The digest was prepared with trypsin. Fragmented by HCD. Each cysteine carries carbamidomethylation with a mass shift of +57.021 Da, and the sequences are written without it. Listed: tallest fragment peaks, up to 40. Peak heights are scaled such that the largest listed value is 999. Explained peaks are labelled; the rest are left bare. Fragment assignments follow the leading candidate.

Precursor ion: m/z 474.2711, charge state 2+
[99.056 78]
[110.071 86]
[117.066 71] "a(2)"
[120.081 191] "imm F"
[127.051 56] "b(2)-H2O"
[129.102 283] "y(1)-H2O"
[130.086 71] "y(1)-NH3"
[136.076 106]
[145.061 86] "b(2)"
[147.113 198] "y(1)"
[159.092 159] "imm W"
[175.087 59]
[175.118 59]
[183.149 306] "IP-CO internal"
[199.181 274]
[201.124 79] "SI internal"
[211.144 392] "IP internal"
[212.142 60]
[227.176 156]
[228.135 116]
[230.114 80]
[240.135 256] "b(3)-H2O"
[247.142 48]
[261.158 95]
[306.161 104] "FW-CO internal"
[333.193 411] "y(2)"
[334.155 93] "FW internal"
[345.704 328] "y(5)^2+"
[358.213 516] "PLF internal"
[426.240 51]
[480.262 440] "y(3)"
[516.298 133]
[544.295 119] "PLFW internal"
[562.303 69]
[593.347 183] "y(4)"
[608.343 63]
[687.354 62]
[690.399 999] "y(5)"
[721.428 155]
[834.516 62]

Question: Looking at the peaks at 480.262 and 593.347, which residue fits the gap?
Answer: Here the gap is 113.085, a match for leucine or isoleucine (L/I) with its residue mass of 113.084.

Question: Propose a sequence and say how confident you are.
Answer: GSIPLFWK, 0.99

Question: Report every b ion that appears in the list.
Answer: b2.